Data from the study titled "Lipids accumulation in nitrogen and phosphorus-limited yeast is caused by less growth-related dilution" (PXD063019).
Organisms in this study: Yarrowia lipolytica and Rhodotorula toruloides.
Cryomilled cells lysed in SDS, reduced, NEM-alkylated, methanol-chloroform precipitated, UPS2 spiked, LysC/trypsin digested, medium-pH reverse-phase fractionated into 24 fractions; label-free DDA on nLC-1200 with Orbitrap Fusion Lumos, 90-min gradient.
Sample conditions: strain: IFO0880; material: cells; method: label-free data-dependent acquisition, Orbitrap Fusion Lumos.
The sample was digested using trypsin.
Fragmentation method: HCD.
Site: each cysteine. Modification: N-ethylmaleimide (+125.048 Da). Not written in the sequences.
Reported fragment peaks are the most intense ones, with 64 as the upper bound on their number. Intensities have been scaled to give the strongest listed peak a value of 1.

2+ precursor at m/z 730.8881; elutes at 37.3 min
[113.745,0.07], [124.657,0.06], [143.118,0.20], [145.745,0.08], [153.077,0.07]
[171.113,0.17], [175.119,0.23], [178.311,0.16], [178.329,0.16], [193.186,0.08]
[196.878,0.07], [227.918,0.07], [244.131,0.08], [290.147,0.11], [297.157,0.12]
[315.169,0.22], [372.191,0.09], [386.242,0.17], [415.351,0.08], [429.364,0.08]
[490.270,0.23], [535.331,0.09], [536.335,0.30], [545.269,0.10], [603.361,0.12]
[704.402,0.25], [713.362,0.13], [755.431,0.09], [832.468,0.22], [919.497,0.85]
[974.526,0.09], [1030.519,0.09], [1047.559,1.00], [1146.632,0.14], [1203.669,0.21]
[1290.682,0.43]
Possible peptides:
* AVSGVQSQTITVDR: 99%
Mods: none; Elemental formula: C60H105N19O23; Calculated mass: 1459.7631 Da; Explained intensity: 71%; Bond coverage: 11 of 13; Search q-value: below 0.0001; Precursor neutral mass: 1459.762 Da; Residues whose order the peaks leave open: A1-V2, T11-V12
Ions assigned: y1 at 175.119; y2 at 290.147; y4 at 490.270; y5 at 603.361; y6 at 704.402; y7 at 832.468; y8 at 919.497; y9 at 1047.559; y10 at 1146.632; y11 at 1203.669; y12 at 1290.682; b2 at 171.113; b4 at 315.169; y3-NH3 at 372.191; y9-NH3 at 1030.519; b4-H2O at 297.157; a2 at 143.118; int. VSG at 244.131